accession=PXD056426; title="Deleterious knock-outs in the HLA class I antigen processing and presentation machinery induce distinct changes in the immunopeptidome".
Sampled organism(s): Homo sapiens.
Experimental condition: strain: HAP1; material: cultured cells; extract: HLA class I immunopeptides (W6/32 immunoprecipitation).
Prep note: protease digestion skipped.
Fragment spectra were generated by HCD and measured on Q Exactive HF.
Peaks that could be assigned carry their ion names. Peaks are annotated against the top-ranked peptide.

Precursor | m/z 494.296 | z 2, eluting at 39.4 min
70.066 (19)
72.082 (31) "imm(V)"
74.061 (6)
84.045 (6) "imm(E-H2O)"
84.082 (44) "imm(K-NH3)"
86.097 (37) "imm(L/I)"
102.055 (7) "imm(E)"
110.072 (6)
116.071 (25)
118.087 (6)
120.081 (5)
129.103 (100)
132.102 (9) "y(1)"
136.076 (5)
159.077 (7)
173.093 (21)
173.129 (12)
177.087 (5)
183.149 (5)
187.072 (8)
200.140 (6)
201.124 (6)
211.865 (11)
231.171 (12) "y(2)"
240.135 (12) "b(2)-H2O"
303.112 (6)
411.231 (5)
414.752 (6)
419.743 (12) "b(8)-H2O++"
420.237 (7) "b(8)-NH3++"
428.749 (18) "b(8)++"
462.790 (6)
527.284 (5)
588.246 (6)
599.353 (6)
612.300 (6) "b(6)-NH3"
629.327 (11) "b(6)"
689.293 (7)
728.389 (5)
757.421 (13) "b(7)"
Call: KESVNAKVL
Confidence in the match: good
Calculated monoisotopic mass: 986.5760 Da | Intensity explained: 42% | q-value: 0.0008 | Observed mass: 986.577 Da